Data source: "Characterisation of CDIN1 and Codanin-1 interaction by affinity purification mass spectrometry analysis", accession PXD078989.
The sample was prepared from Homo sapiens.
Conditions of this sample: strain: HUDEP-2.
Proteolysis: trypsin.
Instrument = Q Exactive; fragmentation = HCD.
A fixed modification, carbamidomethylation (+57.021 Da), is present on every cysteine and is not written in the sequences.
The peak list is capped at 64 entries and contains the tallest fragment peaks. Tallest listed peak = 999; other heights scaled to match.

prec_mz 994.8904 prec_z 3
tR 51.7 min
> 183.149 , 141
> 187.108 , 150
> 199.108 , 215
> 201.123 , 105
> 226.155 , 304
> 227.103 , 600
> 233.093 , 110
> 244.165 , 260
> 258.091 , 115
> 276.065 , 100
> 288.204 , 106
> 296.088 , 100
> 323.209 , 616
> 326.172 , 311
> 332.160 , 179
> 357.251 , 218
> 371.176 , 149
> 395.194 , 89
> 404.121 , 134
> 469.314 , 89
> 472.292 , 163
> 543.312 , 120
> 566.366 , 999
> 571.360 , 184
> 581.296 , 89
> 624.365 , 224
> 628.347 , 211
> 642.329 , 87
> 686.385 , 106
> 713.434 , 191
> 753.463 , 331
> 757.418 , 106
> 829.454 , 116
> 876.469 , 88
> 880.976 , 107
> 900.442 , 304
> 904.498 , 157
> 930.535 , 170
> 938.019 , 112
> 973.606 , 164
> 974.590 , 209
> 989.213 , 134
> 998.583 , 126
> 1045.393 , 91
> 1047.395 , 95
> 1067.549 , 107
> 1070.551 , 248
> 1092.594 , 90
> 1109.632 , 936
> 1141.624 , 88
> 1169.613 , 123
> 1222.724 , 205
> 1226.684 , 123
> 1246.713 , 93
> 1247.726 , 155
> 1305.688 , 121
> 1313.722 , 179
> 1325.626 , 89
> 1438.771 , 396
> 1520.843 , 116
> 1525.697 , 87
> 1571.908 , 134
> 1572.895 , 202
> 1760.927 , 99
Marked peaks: 357.251 y3 +PIK; 543.312 y5 +GE; 998.583 y8 +RWL; 1226.684 y10 +ID; 1760.927 y15; 880.976 y15^2+; 753.463 b7; 1109.632 b11; 1222.724 b12 +L; 1520.843 b15 +PSN; 829.454 b16^2+ +H; 1313.722 b24^2+; 1092.594 b11-NH3; 989.213 precursor-NH3^3+; 326.172 DLP internal
Candidate peptides:
* RIAVALEIGADLPSNHVIDRWLGEPIK (highly likely, 90%)
Modifications: none
Monoisotopic mass: 2981.6451 Da
Share of listed intensity explained: 26%
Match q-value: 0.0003
Protein: Protein arginine N-methyltransferase 5 (PRMT5, O14744)
Observed mass: 2981.649 Da
Stretches of unproven order: R1-E7, I8-D11, P13-N15, I18-D19, R20-L22, G23-E24, P25-K27